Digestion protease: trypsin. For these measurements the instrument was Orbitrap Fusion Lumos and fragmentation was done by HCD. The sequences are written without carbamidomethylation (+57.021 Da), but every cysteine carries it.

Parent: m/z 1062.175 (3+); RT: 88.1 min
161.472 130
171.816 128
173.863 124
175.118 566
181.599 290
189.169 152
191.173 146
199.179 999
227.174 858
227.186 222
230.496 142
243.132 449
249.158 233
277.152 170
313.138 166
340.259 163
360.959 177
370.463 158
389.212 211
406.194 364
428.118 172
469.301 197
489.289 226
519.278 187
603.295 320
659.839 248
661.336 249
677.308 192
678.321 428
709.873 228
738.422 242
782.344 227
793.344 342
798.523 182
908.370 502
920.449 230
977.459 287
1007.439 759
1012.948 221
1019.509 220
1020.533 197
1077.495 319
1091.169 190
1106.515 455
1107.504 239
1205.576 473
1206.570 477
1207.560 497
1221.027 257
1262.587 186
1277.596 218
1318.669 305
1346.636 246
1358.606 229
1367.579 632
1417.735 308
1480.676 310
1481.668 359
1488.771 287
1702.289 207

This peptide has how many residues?
Its length is 30 residues.

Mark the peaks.
175.118: y1 | 389.212: y3 | 678.321: y6 | 793.344: y7 | 908.370: y8 | 1007.439: y9 | 1106.515: y10 | 1207.560: y11 | 1367.579: y12 | 1480.676: y13 | 920.449: b9 | 1019.509: b10 | 1205.576: b12 | 603.295: b12²⁺ | 1318.669: b13 | 659.839: b13²⁺ | 1417.735: b14 | 1488.771: b15 | 1206.570: b12 iso1 | 1481.668: y13 iso1

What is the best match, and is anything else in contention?
1. RGTSVFSGQVGELVASELCTVVDDGTMVDR [0.99]

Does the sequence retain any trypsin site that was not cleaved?
The number of missed sites is 1: after R1.

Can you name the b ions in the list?
b9, b10, b12, b13, b14 and b15.

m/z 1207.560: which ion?
It is y11 at m/z 1207.560: the last 11 residues (TVVDDGTMVDR), charge 1+.